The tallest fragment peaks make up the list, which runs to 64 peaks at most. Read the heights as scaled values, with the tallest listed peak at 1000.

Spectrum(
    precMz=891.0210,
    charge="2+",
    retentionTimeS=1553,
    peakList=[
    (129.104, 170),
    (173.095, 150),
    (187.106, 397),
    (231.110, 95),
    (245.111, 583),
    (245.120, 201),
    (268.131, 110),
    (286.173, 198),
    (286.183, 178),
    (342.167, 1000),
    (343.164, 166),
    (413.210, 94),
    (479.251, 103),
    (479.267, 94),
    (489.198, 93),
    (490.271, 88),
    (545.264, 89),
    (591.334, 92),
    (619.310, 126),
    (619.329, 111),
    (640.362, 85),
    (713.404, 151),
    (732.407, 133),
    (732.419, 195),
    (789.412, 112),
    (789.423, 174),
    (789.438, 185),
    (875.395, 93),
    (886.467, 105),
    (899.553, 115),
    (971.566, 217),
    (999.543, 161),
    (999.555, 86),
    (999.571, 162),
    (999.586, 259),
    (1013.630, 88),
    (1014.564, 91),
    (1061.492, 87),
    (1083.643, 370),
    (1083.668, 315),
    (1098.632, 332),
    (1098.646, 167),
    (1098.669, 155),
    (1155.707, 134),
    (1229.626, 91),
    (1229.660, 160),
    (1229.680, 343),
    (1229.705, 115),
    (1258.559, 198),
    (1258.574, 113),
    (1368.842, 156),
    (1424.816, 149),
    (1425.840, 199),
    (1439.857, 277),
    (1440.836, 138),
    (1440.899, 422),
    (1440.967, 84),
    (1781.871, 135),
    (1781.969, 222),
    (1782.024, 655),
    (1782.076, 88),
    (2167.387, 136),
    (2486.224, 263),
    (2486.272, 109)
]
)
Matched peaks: 245.111 y2 +PE | 342.167 y3 +P | 413.210 y4 +A | 1424.816 y13 | 173.095 b2 +TA | 286.173 b3 +L | 1014.564 b10 | 1368.842 b13 +KII | 1439.857 b14 +A | 343.164 y3 isotope | 1425.840 y13 isotope | 1440.836 b14 isotope
Putative peptide: TALAPSTMKIKIIAPPE, good, 90%
Chemical formula: C81H141N19O23S
Monoisotopic mass: 1780.0168 Da
Precursor mass error: +6.0 ppm
Observed mass: 1780.027 Da
Order not fixed by the main ion series: T1-A2, P5-I10, K11-I13, P16-E17

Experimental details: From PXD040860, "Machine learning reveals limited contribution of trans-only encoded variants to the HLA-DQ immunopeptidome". Species sampled: Homo sapiens. Sample conditions: run type: fraction series; strain: IHW09100; material: HLA-homozygous B lymphoblastoid cells; medium: RPMI with 15% fetal bovine serum and sodium pyruvate; extract: HLA-DQ-bound peptides (SPVL3 antibody affinity eluate); fraction: RP-HPLC fraction 22. No protease was added before measurement. Analysis was carried out on TripleTOF 5600.